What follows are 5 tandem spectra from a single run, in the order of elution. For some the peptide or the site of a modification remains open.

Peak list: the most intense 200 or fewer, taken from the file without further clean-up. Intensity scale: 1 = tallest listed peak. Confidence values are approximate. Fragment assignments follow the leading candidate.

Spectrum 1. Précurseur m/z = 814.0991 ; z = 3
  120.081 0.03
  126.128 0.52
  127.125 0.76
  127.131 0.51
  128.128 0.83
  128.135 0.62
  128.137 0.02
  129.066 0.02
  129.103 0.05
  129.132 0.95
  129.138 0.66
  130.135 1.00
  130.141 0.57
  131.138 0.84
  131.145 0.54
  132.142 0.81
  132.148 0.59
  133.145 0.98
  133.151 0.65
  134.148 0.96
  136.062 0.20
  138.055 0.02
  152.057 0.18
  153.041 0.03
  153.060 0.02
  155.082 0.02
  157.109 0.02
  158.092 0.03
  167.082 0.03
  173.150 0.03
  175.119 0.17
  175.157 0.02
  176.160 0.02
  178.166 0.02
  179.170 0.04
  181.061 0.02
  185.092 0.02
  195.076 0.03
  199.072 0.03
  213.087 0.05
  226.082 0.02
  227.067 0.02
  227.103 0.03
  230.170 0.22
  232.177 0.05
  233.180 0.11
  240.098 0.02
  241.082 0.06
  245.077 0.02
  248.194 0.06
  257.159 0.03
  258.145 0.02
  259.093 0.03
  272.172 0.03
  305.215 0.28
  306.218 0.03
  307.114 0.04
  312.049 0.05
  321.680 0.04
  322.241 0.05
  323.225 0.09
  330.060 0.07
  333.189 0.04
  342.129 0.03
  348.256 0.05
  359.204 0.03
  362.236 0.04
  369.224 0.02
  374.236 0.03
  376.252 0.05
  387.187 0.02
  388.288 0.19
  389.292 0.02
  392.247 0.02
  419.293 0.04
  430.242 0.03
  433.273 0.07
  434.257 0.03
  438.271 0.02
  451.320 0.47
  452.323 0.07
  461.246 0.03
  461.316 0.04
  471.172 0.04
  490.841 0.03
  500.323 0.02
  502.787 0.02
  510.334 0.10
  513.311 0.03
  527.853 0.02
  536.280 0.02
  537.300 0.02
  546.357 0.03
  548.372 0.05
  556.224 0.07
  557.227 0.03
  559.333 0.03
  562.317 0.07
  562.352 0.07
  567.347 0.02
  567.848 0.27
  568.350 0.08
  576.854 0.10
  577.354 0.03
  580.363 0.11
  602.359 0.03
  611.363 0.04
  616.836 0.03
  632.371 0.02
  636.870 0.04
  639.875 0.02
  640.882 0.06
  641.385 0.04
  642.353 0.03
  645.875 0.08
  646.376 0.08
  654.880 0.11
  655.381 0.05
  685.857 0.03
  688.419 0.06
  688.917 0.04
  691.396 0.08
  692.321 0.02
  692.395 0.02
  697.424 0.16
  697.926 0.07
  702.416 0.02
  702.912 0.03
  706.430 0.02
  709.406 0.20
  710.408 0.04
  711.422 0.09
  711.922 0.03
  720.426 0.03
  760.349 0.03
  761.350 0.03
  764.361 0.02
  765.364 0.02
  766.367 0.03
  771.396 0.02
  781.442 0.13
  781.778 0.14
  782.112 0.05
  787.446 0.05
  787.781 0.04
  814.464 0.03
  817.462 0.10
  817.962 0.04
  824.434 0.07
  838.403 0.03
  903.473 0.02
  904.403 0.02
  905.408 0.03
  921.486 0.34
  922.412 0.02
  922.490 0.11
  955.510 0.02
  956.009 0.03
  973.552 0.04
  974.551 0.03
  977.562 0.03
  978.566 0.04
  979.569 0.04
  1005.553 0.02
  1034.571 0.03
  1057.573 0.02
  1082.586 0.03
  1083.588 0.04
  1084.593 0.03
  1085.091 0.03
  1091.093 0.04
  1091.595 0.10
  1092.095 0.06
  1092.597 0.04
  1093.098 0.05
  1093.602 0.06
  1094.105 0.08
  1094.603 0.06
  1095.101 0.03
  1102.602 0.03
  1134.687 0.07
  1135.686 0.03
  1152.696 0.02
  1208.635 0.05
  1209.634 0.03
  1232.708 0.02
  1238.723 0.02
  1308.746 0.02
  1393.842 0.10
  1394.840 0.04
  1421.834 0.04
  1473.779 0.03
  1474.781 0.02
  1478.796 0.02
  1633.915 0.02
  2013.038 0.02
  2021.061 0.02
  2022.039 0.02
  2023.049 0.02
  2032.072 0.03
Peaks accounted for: 451.320 y1 +K(+304.21), 580.363 y2 +E, 709.406 y3 +E, 824.434 y4 +D, 921.486 y5 +P, 461.246 y5²⁺, 1034.571 y6 +I, 1208.635 y8 +SS, 461.316 b1 +(+304.21)-R, 616.836 b5²⁺, 562.352 y2-H2O, 691.396 y3-H2O, 903.473 y5-H2O, 510.334 b4-H3PO4²⁺, 1134.687 b5-H3PO4, 567.848 b5-H3PO4²⁺, 611.363 b6-H3PO4²⁺, 1308.746 b7-H3PO4, 654.880 b7-H3PO4²⁺, 1421.834 b8-H3PO4, 711.422 b8-H3PO4²⁺, 1633.915 b10-H3PO4, 817.462 b10-H3PO4²⁺, 781.442 p-H3PO4³⁺, 342.129 internal-PDE, 471.172 internal-PDEE, 305.215 intact tag, 126.128 reporter, 127.125 reporter, 127.131 reporter, 128.128 reporter, 128.135 reporter, 128.137 reporter, 129.132 reporter, 129.138 reporter, 130.135 reporter, 130.141 reporter, 131.138 reporter, 131.145 reporter, 132.142 reporter, 132.148 reporter, 133.145 reporter, 133.151 reporter, 134.148 reporter, 306.218 intact tag M+1, 452.323 y1 M+1, 568.350 b5-H3PO4²⁺ M+1, 655.381 b7-H3PO4²⁺ M+1, 692.395 y3-H2O M+1, 710.408 y3 M+1, 711.922 b8-H3PO4²⁺ M+1, 781.778 p-H3PO4³⁺ M+1, 782.112 p-H3PO4³⁺ M+2, 817.962 b10-H3PO4²⁺ M+1, 922.490 y5 M+1, 1135.686 b5-H3PO4 M+1, 1209.634 y8 M+1
Interpretation: (+304.21)-RK(+304.21)GS(+79.97)DSSIPDEEK(+304.21) 99%
Elemental formula: C82[13C]21H174N21[15N]6O37P | Bond coverage: 8 of 12 | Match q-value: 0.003

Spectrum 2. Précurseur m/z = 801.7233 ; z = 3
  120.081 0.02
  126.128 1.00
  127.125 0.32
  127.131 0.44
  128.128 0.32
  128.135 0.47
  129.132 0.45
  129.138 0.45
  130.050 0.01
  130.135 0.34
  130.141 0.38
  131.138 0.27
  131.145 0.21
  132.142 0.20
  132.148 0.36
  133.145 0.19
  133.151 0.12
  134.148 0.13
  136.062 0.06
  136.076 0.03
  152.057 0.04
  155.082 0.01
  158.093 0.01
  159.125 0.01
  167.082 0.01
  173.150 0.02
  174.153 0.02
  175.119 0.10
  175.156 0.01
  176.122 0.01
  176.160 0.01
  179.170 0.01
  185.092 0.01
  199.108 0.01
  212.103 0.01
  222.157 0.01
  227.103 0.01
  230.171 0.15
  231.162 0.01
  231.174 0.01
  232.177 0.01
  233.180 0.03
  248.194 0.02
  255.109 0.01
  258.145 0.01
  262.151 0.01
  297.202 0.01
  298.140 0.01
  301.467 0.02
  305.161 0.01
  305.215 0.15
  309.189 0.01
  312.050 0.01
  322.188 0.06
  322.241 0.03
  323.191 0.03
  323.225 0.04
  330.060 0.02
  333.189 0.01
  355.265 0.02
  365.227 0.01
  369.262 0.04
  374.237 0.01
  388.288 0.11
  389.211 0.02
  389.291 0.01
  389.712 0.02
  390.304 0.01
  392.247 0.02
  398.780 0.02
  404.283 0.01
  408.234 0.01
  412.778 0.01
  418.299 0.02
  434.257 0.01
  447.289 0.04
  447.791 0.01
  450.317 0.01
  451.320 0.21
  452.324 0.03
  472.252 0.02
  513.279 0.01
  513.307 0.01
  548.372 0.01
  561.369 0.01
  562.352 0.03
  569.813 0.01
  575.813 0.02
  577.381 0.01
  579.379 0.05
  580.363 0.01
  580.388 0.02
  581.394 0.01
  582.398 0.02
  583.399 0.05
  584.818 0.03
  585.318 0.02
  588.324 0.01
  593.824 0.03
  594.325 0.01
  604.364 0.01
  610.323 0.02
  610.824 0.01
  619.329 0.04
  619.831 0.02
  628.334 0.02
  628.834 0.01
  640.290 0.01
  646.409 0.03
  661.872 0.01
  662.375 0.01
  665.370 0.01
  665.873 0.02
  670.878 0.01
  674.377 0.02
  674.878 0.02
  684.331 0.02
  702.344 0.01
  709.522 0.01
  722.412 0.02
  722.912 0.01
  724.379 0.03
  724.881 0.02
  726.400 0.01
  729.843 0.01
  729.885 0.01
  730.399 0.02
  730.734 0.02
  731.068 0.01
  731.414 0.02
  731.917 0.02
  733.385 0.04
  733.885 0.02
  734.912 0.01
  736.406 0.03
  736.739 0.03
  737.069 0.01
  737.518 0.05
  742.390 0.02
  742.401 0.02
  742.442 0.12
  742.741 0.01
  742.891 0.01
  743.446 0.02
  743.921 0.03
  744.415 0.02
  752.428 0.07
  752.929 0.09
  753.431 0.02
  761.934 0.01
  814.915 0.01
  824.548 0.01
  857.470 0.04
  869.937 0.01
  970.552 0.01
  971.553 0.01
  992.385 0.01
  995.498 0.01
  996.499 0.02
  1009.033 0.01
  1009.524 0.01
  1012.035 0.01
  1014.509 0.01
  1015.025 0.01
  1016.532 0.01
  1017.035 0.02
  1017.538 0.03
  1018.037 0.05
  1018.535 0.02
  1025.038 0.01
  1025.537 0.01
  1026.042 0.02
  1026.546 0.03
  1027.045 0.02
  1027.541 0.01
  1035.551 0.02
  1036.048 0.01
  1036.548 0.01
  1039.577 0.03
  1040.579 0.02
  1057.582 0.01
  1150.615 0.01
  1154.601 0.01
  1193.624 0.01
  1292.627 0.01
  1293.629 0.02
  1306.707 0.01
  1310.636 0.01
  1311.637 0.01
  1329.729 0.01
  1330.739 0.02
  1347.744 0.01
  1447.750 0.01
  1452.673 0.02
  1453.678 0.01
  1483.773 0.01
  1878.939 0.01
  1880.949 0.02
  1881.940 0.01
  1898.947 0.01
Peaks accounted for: 451.320 y1 +K(+304.21), 579.379 y2 +Q, 742.442 y3 +Y, 857.470 y4 +D, 970.552 y5 +L, 737.518 b1 +(+304.21)-K(+304.21), 369.262 b1²⁺, 824.548 b2 +S, 412.778 b2²⁺, 561.369 y2-H2O, 562.352 y2-NH3, 1039.577 y6-H3PO4, 1154.601 y7-H3PO4, 447.289 b3-H3PO4²⁺, 584.818 b5-H3PO4²⁺, 709.522 a1, 136.076 Y immonium, 305.215 intact tag, 126.128 reporter, 127.125 reporter, 127.131 reporter, 128.128 reporter, 128.135 reporter, 129.132 reporter, 129.138 reporter, 130.135 reporter, 130.141 reporter, 131.138 reporter, 131.145 reporter, 132.142 reporter, 132.148 reporter, 133.145 reporter, 133.151 reporter, 134.148 reporter, 447.791 b3-H3PO4²⁺ M+1, 452.324 y1 M+1, 585.318 b5-H3PO4²⁺ M+1, 743.446 y3 M+1, 971.553 y5 M+1, 1040.579 y6-H3PO4 M+1
Interpretation: (+304.21)-K(+304.21)SS(+79.97)C(+57.02)DS(+79.97)LDYQK(+304.21) 95%
Elemental formula: C78[13C]21H164N18[15N]6O37P2S | Bond coverage: 7 of 10 | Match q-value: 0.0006

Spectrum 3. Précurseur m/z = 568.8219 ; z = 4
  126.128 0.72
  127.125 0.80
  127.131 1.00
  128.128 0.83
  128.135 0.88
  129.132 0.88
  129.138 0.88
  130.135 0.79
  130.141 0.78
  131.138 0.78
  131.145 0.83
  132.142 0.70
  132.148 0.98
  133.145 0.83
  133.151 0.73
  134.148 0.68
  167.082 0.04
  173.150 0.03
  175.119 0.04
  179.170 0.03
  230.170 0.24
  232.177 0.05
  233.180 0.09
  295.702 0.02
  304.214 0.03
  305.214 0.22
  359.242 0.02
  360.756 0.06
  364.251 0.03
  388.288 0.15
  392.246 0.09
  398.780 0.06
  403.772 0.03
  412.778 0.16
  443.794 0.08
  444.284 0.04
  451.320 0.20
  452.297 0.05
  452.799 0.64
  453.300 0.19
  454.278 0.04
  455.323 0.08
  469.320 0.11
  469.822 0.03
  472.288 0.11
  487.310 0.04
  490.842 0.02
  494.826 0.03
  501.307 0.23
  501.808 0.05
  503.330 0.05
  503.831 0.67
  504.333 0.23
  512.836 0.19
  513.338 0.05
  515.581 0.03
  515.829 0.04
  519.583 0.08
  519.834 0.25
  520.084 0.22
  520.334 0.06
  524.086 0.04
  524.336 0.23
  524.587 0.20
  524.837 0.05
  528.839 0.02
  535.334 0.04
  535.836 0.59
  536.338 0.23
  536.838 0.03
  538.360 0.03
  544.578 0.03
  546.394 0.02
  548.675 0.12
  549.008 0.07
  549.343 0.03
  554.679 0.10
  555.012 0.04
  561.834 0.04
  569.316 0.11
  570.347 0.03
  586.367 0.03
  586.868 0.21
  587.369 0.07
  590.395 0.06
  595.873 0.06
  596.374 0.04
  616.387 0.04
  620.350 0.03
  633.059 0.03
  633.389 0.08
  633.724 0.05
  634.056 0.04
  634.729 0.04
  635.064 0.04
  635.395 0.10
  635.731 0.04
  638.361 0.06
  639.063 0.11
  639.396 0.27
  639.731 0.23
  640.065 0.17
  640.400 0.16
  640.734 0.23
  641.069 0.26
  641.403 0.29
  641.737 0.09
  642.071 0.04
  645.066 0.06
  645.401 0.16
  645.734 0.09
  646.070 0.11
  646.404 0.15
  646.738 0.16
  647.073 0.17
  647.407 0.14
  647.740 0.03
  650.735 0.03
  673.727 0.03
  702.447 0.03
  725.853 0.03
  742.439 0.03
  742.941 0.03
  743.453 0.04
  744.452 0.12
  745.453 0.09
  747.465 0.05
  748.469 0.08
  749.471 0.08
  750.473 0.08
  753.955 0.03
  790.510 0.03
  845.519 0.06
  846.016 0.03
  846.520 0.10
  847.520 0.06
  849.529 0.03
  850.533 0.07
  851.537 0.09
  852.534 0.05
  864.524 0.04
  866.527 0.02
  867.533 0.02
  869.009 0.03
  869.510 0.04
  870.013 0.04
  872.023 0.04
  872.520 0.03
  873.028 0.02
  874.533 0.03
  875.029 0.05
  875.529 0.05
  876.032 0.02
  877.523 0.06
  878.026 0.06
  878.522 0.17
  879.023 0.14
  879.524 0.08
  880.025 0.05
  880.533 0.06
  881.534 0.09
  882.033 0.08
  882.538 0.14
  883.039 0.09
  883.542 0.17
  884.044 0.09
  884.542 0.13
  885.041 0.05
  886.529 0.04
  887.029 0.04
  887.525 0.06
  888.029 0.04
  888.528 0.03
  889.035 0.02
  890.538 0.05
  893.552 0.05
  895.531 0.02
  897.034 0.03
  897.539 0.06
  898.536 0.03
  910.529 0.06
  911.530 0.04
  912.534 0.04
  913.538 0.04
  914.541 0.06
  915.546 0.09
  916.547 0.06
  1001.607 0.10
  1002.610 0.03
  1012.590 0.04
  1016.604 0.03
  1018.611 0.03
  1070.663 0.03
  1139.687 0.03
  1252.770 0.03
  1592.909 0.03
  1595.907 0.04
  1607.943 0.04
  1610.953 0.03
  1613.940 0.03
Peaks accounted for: 451.320 y1 +K(+304.21), 304.214 y2²⁺ +R, 360.756 y3²⁺ +L, 452.799 y5²⁺ +PS, 392.246 b1 +(+304.21)-S, 412.778 b2²⁺ +K(+304.21), 469.320 b3²⁺ +L, 590.395 y2-NH3, 295.702 y2-NH3²⁺, 790.510 y4-NH3, 443.794 y5-H2O²⁺, 444.284 y5-NH3²⁺, 487.310 y6-H3PO4²⁺, 1070.663 y7-H3PO4, 535.836 y7-H3PO4²⁺, 403.772 b2-H2O²⁺, 503.831 b4-H3PO4²⁺, 364.251 a1, 454.278 internal-PSLR, 305.214 intact tag, 126.128 reporter, 127.125 reporter, 127.131 reporter, 128.128 reporter, 128.135 reporter, 129.132 reporter, 129.138 reporter, 130.135 reporter, 130.141 reporter, 131.138 reporter, 131.145 reporter, 132.142 reporter, 132.148 reporter, 133.145 reporter, 133.151 reporter, 134.148 reporter, 453.300 y5²⁺ M+1, 469.822 b3²⁺ M+1, 504.333 b4-H3PO4²⁺ M+1, 536.338 y7-H3PO4²⁺ M+1, 536.838 y7-H3PO4²⁺ M+2
Interpretation: (+304.21)-SK(+304.21)LS(+79.97)PS(+79.97)PSLRK(+304.21) 85% or (+304.21)-SK(+304.21)LS(+79.97)PSPS(+79.97)LRK(+304.21) 15%
Too few site-determining ions to place the modification firmly.
Elemental formula: C76[13C]21H171N19[15N]6O31P2 | Bond coverage: 7 of 10

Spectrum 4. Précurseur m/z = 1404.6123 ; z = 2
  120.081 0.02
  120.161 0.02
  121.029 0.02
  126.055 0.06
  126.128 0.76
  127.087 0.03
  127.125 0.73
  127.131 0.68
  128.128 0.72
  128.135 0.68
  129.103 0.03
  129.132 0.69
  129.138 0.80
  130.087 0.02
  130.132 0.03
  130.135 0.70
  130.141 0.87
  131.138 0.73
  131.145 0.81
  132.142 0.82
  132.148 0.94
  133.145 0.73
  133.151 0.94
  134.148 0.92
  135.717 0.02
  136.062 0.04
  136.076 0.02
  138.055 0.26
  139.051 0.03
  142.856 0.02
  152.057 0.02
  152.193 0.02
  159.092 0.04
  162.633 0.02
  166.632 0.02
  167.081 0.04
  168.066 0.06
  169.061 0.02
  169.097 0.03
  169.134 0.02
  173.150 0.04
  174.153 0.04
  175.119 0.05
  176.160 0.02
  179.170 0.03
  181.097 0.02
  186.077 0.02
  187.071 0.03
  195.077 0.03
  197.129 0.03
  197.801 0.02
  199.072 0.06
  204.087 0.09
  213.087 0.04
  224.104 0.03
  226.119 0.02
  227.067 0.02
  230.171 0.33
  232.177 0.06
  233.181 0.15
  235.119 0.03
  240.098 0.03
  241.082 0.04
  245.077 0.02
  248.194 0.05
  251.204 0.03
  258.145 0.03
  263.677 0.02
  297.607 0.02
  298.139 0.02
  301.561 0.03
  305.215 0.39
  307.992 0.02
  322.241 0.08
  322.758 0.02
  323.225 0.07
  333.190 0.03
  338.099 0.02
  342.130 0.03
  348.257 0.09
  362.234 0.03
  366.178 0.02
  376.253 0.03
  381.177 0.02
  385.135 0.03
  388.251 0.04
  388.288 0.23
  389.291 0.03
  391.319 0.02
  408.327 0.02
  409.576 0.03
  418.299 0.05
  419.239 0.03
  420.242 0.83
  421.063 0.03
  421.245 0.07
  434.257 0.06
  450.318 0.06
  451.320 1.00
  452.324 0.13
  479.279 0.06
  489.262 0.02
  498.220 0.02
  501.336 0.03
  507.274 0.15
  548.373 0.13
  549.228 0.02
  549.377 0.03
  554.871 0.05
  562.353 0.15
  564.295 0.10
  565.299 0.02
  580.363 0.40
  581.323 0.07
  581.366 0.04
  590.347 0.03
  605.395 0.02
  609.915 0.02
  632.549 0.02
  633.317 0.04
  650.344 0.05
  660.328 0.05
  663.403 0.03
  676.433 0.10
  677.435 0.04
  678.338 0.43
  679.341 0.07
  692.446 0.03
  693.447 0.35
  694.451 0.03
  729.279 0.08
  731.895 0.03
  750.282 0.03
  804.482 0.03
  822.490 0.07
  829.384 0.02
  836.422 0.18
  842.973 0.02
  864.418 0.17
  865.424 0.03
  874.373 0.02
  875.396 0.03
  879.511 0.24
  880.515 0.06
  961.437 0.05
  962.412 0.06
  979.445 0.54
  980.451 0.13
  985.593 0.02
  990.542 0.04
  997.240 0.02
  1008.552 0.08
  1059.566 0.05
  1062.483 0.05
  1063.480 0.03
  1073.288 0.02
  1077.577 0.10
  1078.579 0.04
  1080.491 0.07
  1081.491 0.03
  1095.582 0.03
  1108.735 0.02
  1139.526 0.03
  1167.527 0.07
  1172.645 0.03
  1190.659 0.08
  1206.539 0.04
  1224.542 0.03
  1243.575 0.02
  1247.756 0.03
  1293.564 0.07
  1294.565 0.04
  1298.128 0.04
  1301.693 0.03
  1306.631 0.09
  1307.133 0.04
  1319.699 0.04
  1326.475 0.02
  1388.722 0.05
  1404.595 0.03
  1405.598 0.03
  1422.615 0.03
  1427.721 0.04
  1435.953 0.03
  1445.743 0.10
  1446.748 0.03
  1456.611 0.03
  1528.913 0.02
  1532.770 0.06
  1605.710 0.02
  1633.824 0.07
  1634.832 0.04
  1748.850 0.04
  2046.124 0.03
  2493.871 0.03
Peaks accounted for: 451.320 y1 +K(+304.21), 580.363 y2 +E, 693.447 y3 +L, 822.490 y4 +E, 879.511 y5 +G, 1008.552 y6 +E, 420.242 b1 +(+304.21)-D, 507.274 b2 +S, 564.295 b3 +G, 678.338 b4 +N, 864.418 b5 +W, 979.445 b6 +D, 1080.491 b7 +T, 1167.527 b8 +S, 1224.542 b9 +G, 562.353 y2-H2O, 804.482 y4-H2O, 990.542 y6-H2O, 1077.577 y7-H3PO4, 1190.659 y8-H3PO4, 1319.699 y9-H3PO4, 489.262 b2-H2O, 660.328 b4-H2O, 961.437 b6-H2O, 962.412 b6-NH3, 1062.483 b7-H2O, 1206.539 b9-H2O, 1293.564 b10-H3PO4, 1422.615 b11-H3PO4, 479.279 a2, 650.344 a4, 836.422 a5, 1139.526 a8, 169.061 internal-EG-H2O, 187.071 internal-EG, 159.092 W immonium, 305.215 intact tag, 126.128 reporter, 127.125 reporter, 127.131 reporter, 128.128 reporter, 128.135 reporter, 129.132 reporter, 129.138 reporter, 130.132 reporter, 130.135 reporter, 130.141 reporter, 131.138 reporter, 131.145 reporter, 132.142 reporter, 132.148 reporter, 133.145 reporter, 133.151 reporter, 134.148 reporter, 421.245 b1 M+1, 452.324 y1 M+1, 565.299 b3 M+1, 581.366 y2 M+1, 679.341 b4 M+1, 694.451 y3 M+1, 865.424 b5 M+1, 880.515 y5 M+1, 980.451 b6 M+1, 1063.480 b7-H2O M+1, 1078.579 y7-H3PO4 M+1, 1081.491 b7 M+1, 1294.565 b10-H3PO4 M+1
Interpretation: (+304.21)-DSGNWDTSGS(+79.97)ELS(+79.97)EGELEK(+304.21) 95%
Elemental formula: C99[13C]14H178N24[15N]4O50P2 | Bond coverage: 15 of 18 | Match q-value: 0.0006

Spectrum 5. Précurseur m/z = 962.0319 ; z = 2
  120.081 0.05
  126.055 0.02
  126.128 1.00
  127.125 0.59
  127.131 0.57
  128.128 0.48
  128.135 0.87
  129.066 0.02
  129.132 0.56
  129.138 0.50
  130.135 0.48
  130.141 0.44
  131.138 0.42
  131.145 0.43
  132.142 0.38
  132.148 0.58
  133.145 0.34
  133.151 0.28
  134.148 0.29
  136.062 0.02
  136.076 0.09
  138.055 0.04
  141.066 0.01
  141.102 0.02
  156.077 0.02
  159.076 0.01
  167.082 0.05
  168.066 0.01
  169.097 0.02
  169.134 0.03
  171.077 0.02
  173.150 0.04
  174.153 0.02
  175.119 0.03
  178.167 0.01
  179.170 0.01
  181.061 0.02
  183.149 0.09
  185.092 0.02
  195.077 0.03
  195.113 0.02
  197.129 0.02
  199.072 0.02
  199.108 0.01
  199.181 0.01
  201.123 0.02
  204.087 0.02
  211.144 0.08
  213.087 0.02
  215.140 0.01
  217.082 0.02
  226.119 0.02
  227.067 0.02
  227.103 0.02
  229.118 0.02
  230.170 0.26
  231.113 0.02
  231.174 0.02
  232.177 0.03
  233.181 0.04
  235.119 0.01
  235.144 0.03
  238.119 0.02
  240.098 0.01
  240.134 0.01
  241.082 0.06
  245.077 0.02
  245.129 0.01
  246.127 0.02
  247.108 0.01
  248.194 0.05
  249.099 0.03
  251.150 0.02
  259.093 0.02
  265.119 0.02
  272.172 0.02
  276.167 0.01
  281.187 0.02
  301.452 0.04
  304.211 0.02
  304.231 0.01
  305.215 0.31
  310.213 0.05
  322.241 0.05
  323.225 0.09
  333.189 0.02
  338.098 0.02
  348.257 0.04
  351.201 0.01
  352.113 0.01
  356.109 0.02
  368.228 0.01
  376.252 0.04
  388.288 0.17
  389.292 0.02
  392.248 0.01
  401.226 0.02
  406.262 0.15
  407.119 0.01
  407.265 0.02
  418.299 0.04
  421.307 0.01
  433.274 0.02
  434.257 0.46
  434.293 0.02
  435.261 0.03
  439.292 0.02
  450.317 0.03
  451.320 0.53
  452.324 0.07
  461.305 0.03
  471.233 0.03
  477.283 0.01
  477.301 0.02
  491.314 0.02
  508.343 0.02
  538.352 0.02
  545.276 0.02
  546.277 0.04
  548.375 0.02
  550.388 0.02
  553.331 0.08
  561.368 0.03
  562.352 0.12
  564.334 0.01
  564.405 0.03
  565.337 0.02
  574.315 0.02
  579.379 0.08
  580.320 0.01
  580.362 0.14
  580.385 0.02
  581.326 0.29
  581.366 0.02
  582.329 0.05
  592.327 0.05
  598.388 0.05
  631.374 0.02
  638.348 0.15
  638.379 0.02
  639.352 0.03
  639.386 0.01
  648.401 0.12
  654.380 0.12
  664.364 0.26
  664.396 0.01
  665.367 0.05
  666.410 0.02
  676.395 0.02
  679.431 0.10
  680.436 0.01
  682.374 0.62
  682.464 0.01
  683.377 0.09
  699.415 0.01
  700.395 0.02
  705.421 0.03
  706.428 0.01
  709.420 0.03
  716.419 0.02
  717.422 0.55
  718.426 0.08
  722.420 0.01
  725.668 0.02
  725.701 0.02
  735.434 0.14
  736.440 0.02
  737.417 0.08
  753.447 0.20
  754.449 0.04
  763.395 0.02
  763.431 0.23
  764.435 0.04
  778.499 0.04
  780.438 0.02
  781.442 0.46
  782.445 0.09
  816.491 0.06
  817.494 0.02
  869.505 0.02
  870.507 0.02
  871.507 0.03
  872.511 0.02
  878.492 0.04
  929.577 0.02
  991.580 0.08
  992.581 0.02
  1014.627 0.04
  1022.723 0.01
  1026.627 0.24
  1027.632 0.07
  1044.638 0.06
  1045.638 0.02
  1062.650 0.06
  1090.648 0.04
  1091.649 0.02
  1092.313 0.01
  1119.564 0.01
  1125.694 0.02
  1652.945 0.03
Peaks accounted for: 451.320 y1 +K(+304.21), 579.379 y2 +Q, 666.410 y3 +S, 434.257 b1 +(+304.21)-E, 581.326 b2 +F, 682.374 b3 +T, 781.442 b4 +V, 878.492 b5 +P, 991.580 b6 +I, 1090.648 b7 +V, 434.293 y1-NH3, 561.368 y2-H2O, 562.352 y2-NH3, 648.401 y3-H2O, 735.434 y4-H3PO4, 1044.638 y7-H3PO4, 664.364 b3-H2O, 763.431 b4-H2O, 406.262 a1, 553.331 a2, 654.380 a3, 753.447 a4, 1062.650 a7, 169.134 internal-VP-CO, 183.149 internal-PI-CO, 197.129 internal-VP, 201.123 internal-TV, 211.144 internal-PI, 310.213 internal-VPI, 120.081 F immonium, 305.215 intact tag, 126.128 reporter, 127.125 reporter, 127.131 reporter, 128.128 reporter, 128.135 reporter, 129.132 reporter, 129.138 reporter, 130.135 reporter, 130.141 reporter, 131.138 reporter, 131.145 reporter, 132.142 reporter, 132.148 reporter, 133.145 reporter, 133.151 reporter, 134.148 reporter, 407.265 a1 M+1, 435.261 b1 M+1, 452.324 y1 M+1, 580.385 y2 M+1, 582.329 b2 M+1, 665.367 b3-H2O M+1, 683.377 b3 M+1, 736.440 y4-H3PO4 M+1, 754.449 a4 M+1, 764.435 b4-H2O M+1, 782.445 b4 M+1, 992.581 b6 M+1, 1045.638 y7-H3PO4 M+1, 1091.649 b7 M+1
Interpretation: (+304.21)-EFTVPIVS(+79.97)SQK(+304.21) 80% or (+304.21)-EFTVPIVSS(+79.97)QK(+304.21) 20%
Too few site-determining ions to place the modification firmly.

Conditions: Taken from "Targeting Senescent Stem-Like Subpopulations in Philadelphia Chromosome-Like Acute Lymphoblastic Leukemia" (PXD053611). Source organism: Mus musculus. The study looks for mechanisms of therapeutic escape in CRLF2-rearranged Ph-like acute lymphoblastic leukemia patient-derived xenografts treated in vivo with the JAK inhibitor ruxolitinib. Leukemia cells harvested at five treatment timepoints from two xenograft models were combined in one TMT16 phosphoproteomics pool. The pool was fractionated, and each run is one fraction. The sample: run type: fraction series; material: leukemia cells from xenograft; health: CRLF2-rearranged Ph-like B-cell acute lymphoblastic leukemia; treatment: ruxolitinib in vivo; extract: TiO2 phosphopeptide enrichment; mixed channels: ruxolitinib 0, 3, 7, 28, 56 days in two xenograft models; fraction: 6. Peptides were generated by digestion with trypsin. The instrument was Q Exactive HF, and the fragmentation method was HCD.